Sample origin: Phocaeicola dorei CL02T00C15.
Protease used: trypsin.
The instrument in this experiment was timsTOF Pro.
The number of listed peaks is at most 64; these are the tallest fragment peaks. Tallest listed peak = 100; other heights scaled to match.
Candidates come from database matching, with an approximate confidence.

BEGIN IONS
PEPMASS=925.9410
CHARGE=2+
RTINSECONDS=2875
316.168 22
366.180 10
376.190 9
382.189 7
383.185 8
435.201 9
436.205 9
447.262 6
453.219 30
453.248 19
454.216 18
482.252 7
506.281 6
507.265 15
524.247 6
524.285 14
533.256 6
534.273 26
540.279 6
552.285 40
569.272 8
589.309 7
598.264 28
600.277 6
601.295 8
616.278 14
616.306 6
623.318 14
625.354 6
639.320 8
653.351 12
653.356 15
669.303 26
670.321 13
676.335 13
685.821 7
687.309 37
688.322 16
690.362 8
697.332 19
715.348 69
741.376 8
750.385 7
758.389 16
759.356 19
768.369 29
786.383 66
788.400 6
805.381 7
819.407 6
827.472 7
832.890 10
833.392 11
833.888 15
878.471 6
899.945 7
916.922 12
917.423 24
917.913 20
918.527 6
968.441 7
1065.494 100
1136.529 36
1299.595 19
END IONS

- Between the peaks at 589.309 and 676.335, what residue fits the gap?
  gap=87.026; residue=serine (S); residue mass=87.032

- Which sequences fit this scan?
  * VSFFAYAPYESNVSGGR 99%

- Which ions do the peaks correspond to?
  y4+ at 376.190; y6+ at 589.309; y7+ at 676.335; y8+ at 805.381; y9+ at 968.441; y10+ at 1065.494; y10++ at 533.256; y11+ at 1136.529; y12+ at 1299.595; y13++ at 685.821; y14++ at 759.356; y15++ at 832.890; b5+ at 552.285; b6+ at 715.348; b7+ at 786.383; y10-H2O++ at 524.247; b3-H2O+ at 316.168; b5-H2O+ at 534.273; b6-H2O+ at 697.332; b7-H2O+ at 768.369; a5+ at 524.285; a7+ at 758.389; precursor-H2O++ at 916.922; precursor-NH3++ at 917.423; internal FFA at 366.180; y15++ M+1 at 833.392; y15++ M+2 at 833.888

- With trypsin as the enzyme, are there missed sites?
  None were missed.

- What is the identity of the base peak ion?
  The signal at m/z 1065.494 corresponds to y10+, namely the last 10 residues (PYESNVSGGR), charge 1+.

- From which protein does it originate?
  Uncharacterized protein (CE91St7_10100, A0AA37P130), residues 120 to 136; number of other genes with the same peptide: 6.

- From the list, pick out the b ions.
  b5, b6 and b7.